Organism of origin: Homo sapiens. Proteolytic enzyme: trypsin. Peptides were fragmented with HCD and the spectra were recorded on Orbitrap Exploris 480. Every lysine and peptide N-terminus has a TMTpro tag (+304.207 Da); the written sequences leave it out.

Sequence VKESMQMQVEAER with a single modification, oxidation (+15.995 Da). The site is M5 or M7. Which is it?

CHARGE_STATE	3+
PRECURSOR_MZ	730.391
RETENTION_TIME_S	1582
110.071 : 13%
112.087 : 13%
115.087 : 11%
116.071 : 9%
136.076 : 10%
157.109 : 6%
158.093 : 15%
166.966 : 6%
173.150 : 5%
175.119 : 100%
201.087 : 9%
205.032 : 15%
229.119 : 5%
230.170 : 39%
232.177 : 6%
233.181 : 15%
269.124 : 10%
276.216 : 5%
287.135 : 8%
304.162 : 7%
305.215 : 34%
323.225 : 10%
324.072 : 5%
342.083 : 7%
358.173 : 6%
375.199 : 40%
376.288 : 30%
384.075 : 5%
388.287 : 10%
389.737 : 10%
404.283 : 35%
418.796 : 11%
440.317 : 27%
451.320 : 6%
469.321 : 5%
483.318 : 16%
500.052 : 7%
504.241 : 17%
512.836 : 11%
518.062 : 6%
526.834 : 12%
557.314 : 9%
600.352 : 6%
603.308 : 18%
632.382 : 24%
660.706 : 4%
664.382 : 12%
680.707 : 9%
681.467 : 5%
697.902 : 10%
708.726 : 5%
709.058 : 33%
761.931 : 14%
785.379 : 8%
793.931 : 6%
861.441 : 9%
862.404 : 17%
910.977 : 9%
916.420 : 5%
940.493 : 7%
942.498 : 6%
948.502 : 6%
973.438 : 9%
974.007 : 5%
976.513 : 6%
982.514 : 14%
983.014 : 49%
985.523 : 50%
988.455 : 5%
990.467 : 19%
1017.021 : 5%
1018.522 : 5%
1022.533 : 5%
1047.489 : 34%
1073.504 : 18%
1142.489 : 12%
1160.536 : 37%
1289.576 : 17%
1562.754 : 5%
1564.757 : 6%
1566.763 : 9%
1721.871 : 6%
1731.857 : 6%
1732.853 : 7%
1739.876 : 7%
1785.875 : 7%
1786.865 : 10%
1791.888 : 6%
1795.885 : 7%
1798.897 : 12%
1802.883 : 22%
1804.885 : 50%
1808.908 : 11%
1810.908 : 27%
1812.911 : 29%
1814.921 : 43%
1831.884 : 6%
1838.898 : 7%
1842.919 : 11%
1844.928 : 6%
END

Ion(s) b_6++ at 664.382, y_7 at 862.404 and y_8 at 990.467: match for M5, no match for M7. The modification is assigned to M5: VKESM[+15.9949]QMQVEAER.

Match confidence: very high, 99%
Fragment assignments:
- immonium R-NH3, 112.087
- y_1-H2O, 157.109
- y_1-NH3, 158.093
- y_1, 175.119
- y_2-NH3, 287.135
- y_2, 304.162
- cleaved tag, 305.215
- y_3-NH3, 358.173
- y_3, 375.199
- a_1, 376.288
- b_1, 404.283
- b_2++, 418.796
- b_3++, 483.318
- y_4, 504.241
- b_4++, 526.834
- b_5++, 600.352
- y_5, 603.308
- b_6++, 664.382
- precursor-CH4SO+++, 709.058
- b_8++, 793.931
- y_7, 862.404
- y_8-NH3, 973.438
- y_8, 990.467
- y_9-CH4SO, 1073.504
- y_10-CH4SO, 1160.536
- y_11-CH4SO, 1289.576
- y_12-CH4SO, 1721.871
- y_12, 1785.875
- y_12 M+1, 1786.865